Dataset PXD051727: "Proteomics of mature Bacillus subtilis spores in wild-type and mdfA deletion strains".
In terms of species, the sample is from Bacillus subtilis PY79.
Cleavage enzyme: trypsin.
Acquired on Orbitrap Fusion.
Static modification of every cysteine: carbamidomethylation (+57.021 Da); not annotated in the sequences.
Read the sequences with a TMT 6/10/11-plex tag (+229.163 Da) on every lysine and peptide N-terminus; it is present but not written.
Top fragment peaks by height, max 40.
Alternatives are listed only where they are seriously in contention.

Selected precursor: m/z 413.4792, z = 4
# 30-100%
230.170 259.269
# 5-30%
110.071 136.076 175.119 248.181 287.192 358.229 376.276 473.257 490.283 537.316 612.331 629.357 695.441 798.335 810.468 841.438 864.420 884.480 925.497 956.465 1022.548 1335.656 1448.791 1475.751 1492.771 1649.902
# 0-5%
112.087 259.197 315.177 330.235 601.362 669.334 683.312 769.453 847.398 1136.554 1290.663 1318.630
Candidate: GADRPDDYKR
Confidence: 99%
Competing matches: nothing close
Elemental formula: C65[13C]8H117N19[15N]2O22; Calculated monoisotopic mass: 1649.8891 Da; Error: -0.9 ppm; Share of listed intensity explained: 48%; Backbone bonds with an ion: 8 of 9; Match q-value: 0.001; Organism: Bacillus subtilis; Precursor neutral mass: 1649.888 Da; Residues the ladder does not order: Y8-K9
Matched peaks: imm R-NH3 112.087, imm Y 136.076, y1 175.119, tag ion 230.170, a1 259.197, b1 287.192, a2 330.235, b2 358.229, b3 473.257, a4 601.362, b4-NH3 612.331, b4 629.357, y3 695.441, y4 810.468, b6 841.438, y5 925.497, b7 956.465, y6 1022.548